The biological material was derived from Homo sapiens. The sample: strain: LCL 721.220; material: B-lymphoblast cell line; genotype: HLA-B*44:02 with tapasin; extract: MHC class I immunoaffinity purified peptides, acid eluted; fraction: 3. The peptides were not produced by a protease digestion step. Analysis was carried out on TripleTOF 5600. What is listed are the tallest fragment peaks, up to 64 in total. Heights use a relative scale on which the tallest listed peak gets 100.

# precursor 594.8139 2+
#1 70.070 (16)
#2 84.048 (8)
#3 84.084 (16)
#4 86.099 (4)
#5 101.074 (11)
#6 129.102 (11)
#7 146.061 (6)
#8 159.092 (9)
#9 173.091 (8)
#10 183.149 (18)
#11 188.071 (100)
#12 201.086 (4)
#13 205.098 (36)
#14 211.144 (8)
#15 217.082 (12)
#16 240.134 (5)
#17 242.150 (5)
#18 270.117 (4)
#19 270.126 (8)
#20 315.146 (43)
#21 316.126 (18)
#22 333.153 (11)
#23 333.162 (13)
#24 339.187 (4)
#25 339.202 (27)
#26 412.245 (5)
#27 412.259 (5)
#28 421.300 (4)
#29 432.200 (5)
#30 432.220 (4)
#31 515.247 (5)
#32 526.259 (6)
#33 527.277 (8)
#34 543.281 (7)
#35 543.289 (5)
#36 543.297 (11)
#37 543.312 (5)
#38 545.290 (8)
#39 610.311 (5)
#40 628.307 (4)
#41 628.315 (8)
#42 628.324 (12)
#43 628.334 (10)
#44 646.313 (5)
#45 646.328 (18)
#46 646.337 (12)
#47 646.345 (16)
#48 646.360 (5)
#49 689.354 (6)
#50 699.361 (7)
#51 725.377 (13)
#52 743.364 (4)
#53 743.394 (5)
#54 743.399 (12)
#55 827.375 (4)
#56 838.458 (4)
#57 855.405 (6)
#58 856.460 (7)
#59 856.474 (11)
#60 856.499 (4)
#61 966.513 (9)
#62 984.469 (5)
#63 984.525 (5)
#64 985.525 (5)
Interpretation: SEKSLTPLQW
Estimated confidence: 99%
Modified residues: none; Calculated mass: 1187.6186 Da; Error: -4.5 ppm; Intensity explained: 38%; Bonds covered: 7 of 9; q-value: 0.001; Protein match: SLAIN motif-containing protein 1 (SLAIN1, Q8ND83); Precursor neutral mass: 1187.613 Da; Residues whose order the peaks leave open: S1-E2, K3-S4
Fragment annotation: 315.15 [y2-H2O+], 205.10 [y1+], 339.20 [int PLQ], 316.13 [y2-NH3+], 725.38 [b7-H2O+], 217.08 [b2+], 646.34 [b6+], 333.15 [y2+], 856.47 [b8+], 628.33 [b6-H2O+], 159.09 [immonium W], 966.51 [b9-H2O+], 527.28 [b5-H2O+], 545.29 [b5+], 526.26 [y4-NH3+], 432.20 [b4+], 985.53 [b9+ M+1], 743.39 [b7+], 543.29 [y4+], 984.53 [b9+], 838.46 [b8-H2O+]